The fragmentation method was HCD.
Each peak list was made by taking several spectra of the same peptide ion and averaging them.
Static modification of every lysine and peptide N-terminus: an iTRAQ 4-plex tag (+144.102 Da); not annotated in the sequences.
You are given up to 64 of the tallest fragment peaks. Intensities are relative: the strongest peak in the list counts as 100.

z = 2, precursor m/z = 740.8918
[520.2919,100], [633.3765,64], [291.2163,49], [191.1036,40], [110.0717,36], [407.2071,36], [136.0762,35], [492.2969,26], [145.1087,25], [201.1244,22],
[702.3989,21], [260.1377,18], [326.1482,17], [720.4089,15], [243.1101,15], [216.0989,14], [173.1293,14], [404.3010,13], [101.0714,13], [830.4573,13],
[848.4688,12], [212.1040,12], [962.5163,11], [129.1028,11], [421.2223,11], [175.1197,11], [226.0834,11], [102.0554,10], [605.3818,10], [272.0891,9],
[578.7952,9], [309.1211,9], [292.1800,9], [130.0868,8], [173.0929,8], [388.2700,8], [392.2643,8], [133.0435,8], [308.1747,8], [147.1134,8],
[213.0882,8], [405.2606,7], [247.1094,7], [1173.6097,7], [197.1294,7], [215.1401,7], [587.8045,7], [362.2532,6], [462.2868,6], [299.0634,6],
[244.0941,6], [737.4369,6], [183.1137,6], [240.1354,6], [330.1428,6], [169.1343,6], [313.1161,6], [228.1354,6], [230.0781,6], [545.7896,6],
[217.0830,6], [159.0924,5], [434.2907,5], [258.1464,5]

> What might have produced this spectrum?
DFLLSQNQTVTA (99%)

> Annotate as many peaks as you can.
191.1036 [y2+], 260.1377 [b1+], 407.2071 [b2+], 520.2919 [b3+], 633.3765 [b4+], 720.4089 [b5+], 848.4688 [b6+], 962.5163 [b7+], 173.0929 [y2-H2O+], 702.3989 [b5-H2O+], 830.4573 [b6-H2O+], 1173.6097 [b9-H2O+], 492.2969 [a3+], 605.3818 [a4+], 173.1293 [internal LS-CO], 183.1137 [internal LS-H2O], 201.1244 [internal LS], 216.0989 [internal SQ], 243.1101 [internal QN], 330.1428 [internal SQN], 101.0714 [Q immonium], 145.1087 [tag ion]

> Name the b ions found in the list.
b1, b2, b3, b4, b5, b6 and b7.

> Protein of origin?
Small ribosomal subunit protein eS12 (RPS12, O97249), residues 130 to 141.

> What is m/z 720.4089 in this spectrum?
The identity of the m/z 720.4089 peak is b5+: the first 5 residues (DFLLS), charge 1+.